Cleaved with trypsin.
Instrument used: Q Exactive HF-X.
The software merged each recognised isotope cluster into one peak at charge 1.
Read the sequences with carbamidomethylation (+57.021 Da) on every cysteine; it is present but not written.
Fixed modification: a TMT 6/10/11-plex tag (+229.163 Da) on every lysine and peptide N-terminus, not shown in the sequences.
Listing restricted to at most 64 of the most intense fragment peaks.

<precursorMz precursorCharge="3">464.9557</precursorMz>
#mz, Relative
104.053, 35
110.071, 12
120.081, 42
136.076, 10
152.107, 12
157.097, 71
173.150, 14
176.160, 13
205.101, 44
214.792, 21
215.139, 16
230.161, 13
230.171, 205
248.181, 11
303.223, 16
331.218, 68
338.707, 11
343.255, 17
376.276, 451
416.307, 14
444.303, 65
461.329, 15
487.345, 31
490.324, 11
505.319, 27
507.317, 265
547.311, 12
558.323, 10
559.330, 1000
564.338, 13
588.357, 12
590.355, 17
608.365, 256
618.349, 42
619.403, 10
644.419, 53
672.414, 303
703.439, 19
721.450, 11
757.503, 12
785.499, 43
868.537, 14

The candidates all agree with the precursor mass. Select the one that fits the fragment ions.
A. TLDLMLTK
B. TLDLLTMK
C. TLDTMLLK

Choice B, TLDLLTMK. The number of matched b and y ions is 6 for A, 9 for B and 4 for C.

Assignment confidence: near certain, 99%
Fragment annotation: {"376.28": "y1", "507.32": "y2", "608.37": "y3", "721.45": "y4", "331.22": "b1", "444.30": "b2", "559.33": "b3", "672.41": "b4", "785.50": "b5", "590.36": "y3-H2O", "703.44": "y4-H2O", "868.54": "b6-H2O", "303.22": "a1", "416.31": "a2", "644.42": "a4", "757.50": "a5", "215.14": "internal LT", "104.05": "immonium M", "230.17": "whole tag"}